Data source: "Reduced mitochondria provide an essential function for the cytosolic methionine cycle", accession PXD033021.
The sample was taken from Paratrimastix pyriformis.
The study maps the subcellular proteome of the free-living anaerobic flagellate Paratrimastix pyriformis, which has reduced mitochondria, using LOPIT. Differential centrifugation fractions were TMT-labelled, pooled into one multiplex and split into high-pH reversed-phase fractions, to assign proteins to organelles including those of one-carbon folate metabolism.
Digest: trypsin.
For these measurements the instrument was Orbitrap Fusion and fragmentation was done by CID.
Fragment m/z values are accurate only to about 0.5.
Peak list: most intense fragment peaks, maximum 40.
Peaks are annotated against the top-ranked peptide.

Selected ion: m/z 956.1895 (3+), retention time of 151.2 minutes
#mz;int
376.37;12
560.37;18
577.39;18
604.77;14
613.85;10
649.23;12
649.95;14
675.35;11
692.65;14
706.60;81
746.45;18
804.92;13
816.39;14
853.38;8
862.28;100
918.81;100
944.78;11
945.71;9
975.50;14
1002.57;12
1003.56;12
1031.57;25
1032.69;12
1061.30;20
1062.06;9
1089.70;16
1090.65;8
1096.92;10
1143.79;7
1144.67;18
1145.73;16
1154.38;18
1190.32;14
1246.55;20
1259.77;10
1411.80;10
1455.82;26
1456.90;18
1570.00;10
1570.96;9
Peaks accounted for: y1 376.37, y3 560.37, b3 577.39, b9 2+ 613.85, b10 2+ 649.23, y4 675.35, b11 2+ 706.60, y5 746.45, b13 2+ 804.92, b6 816.39, b14 2+ 862.28, b15 2+ 918.81, b16 2+ 975.50, b7 1002.57, b17 2+ 1003.56, y8 1031.57, y8 isotope 1032.69, b18 2+ or y18 2+ 1061.30, b8 1089.70, b8 isotope 1090.65, b19 2+ or y19 2+ 1096.92, y9 1144.67, b20 2+ 1154.38, b22 2+ 1246.55, y10 1259.77, b11 1411.80, y12 1455.82, y12 isotope 1456.90, y13 1570.00, y13 isotope 1570.96
Suggested sequence: [TMT6plex]-SFLPAAWSHANPVDILGDADAIK[TMT6plex] 0.99
Modifications: a TMT 6/10/11-plex tag on the N-terminus and a TMT 6/10/11-plex tag on K23
Precursor mass error: +1.3 ppm
Cleavages seen: 16 of 22
Protein: Acetyl-CoA synthetase (PAPYR_1269, A0ABQ8UX06)
Neutral mass: 2865.547 Da
Cleavage: one end was not made by the enzyme